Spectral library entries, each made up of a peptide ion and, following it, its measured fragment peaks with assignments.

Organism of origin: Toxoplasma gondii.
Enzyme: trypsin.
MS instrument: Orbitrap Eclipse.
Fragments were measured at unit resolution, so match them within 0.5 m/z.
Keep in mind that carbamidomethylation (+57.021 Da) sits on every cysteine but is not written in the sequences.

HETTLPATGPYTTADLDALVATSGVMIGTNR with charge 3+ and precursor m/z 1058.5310
251.24 33
253.96 24
447.27 51 y4
560.48 26 y5
564.39 32 b5-18
582.39 76 b5
583.39 29 b5 iso1
668.28 21
691.43 49 y6
692.72 27
750.49 33 b7
760.59 22
766.57 22
769.67 27
779.28 26 b15^2+
781.95 22
790.51 23 y7
817.67 26
824.27 21
828.91 22
833.32 33
846.83 21
847.66 97 y8
848.54 45 y8 iso1
851.78 51
852.71 39
854.87 28
858.54 33
859.57 30
860.54 23
868.89 22
871.59 23
875.46 21
885.07 23
890.19 24
893.15 31 b17^2+
894.22 27
908.64 32 b9
909.73 33
919.72 67 b18-18^2+
922.10 23
928.55 42 b18^2+
929.40 57
934.58 54 y9
935.69 37 y9 iso1
963.67 27
975.80 30
976.73 34
977.84 21
985.23 31 b19^2+
1016.15 26
1027.18 21
1035.70 65 y10
1036.82 55
1063.63 21
1088.65 23 y11-18
1106.69 100 y11
1107.69 55 y11 iso1
1108.82 24
1168.60 24 b11
1204.90 30
1205.74 34 y12
1206.80 45
1269.63 25 b12
How sure: 0.99

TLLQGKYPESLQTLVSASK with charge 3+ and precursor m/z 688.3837
129.02 13
173.16 11
175.13 14
185.15 13
186.16 11
187.17 73 a2
188.27 10
215.20 43 b2
234.15 10 y2
242.18 14
256.15 13
323.20 13
338.27 15
341.14 11
369.17 10
392.26 20 y4
413.24 11
451.34 13 b8^2+
491.30 14 y5
492.45 10
498.35 9
555.41 11
564.45 15
576.16 11
591.50 16
596.05 10
602.04 12
604.36 13 y6
621.48 9
632.20 18
656.42 13
661.84 11
670.78 19
671.55 9
680.06 100 b12^2+
690.60 9
692.37 15
693.49 10
705.52 17 y7
706.59 13
744.18 15
766.29 9
775.73 11
804.57 27 b7 or y15^2+
805.65 25
816.51 13 y8-17
817.57 13
827.38 12
833.53 22 y8
834.44 10 y8 iso1
859.63 22 y16-18^2+
860.51 22
862.62 54
863.58 18
868.60 14 y16^2+
905.89 19
916.53 10
925.41 14
991.67 36
992.67 12
1163.74 9
1191.78 14
1259.73 25 y12
1260.83 19 y12 iso1
How sure: 0.99

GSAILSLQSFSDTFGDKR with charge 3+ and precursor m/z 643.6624
119.99 24
129.16 25
130.09 41
136.03 55
157.12 55
159.09 43
175.17 37 y1
185.11 34
198.05 28
199.15 30
201.13 33
216.09 28 b3
227.19 25
272.20 56
300.15 28
301.28 32
303.25 28 y2
314.19 26
329.32 40 b4
357.18 25
397.03 31
435.86 24
459.01 25
470.72 31
512.02 37
528.23 25
572.92 24
580.32 33 y10^2+
581.71 32
587.77 28
597.51 32
600.39 29
613.51 34
622.13 28
625.33 50
627.10 34
635.65 30
636.49 33
645.70 26 b13-18^2+
655.16 28
657.52 31
683.40 39
686.42 24
689.91 46
700.81 30 y12^2+
703.55 28
704.57 27
744.45 100 y13^2+
760.46 44
794.53 25
801.26 89 y14^2+
817.55 41
834.00 25
838.46 26 y7
841.37 24
857.73 42 y15^2+
872.20 31
925.54 48 y8
926.66 24 y8 iso1
940.48 46
988.56 67
1059.52 26
1101.70 25
1159.65 36 y10
How sure: 0.99

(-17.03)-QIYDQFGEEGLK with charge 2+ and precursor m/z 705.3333
120.08 15 imm. F
129.06 10
136.10 100 imm. Y
137.19 9
147.18 12 y1
175.09 14
185.15 15
187.09 10
197.09 8
199.16 16
201.16 10
227.19 14
244.16 27
245.16 10
279.10 27
296.14 13
310.30 16
311.23 10
317.20 20
326.27 8
343.30 9
385.21 9
388.21 14 b3
407.17 22
408.29 9
409.19 13
410.29 12
428.20 10
444.57 10
445.39 20
446.40 15 y4
454.22 11
484.25 8
503.23 23 b4
552.43 9
560.53 9
568.94 8
570.18 9
592.20 15
631.48 10 b5
632.41 74 y6
633.35 24 y6 iso1
638.56 9
652.48 27
653.44 45
654.47 33
655.41 8
666.43 9
734.47 22
735.48 18
779.51 67 y7
780.41 25 y7 iso1
813.48 11
839.52 14
840.58 13
841.71 10
872.65 9
890.59 12
907.59 18 y8
981.73 15
982.60 13
1022.65 23 y9
1023.63 11 y9 iso1
1081.66 9
How sure: 0.99

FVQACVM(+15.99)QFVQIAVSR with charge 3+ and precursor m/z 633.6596
120.07 71 imm. F
129.05 11
136.06 17
175.16 12 y1
219.21 45 a2
228.19 11
247.17 22 b2
262.18 14 y2
276.06 9
361.27 18 y3
375.25 28 b3
391.27 10
392.31 9
415.16 10
423.24 12
426.90 18
428.06 12
432.27 50 y4
433.23 18 y4 iso1
435.65 12
442.34 10
446.18 13
459.27 11
491.01 13 b8^2+
515.43 13
523.65 10
535.33 9
545.35 46 y5
546.51 23
547.46 9
577.41 11
585.55 13
590.40 11
597.78 19 y10^2+
601.05 10
602.13 16
606.38 23 b5
607.29 11 b5 iso1
611.52 11
614.18 18
615.36 22
616.37 21
628.29 10
656.43 16 y6-17
657.46 10
673.49 100 y6
674.55 40 y6 iso1
680.39 12
705.46 16 b6
706.44 17
734.58 11 b12^2+
772.54 48 y7
773.56 33
786.46 11
817.82 13
834.61 10
838.55 10
894.71 9
919.65 19 y8
920.60 11 y8 iso1
980.52 16 b8
981.54 18
1047.76 17 y9
1048.72 9 y9 iso1
How sure: 0.99

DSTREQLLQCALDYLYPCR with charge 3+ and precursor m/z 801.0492
120.06 40
129.04 25
175.12 22 y1 or a2
244.20 20
432.22 100 y3
433.31 26 y3 iso1
457.52 19
460.23 22 b4
549.30 19
570.33 18
571.30 22 b5-18
589.33 32 b5
595.37 99 y4
596.51 26 y4 iso1
616.55 31 b10^2+
663.22 22
684.95 28
691.00 19
694.49 18
700.02 24
706.53 20
708.45 62 y5
709.51 30 y5 iso1
717.41 43 b6
718.44 21 b6 iso1
725.66 43
726.52 33
754.41 18
782.31 93
783.33 39
784.39 27
792.18 23
803.52 19
806.80 26
830.47 53 b7
831.52 41
839.65 29
863.98 18
871.58 70 y6
872.57 46 y6 iso1
888.69 24
896.75 20
908.43 19
918.82 20
943.66 57 b8
944.54 53
948.09 23
962.56 18 y15-18^2+
967.64 99
981.91 18
986.57 72 y7
987.58 42 y7 iso1
1019.38 21
1033.74 21
1037.87 22
1042.28 35
1043.31 28
1071.65 34 b9
1072.67 22 b9 iso1
1099.65 43 y8
1170.71 19 y9
1171.69 18
1302.71 25 b11
1330.77 22 y10
How sure: 0.99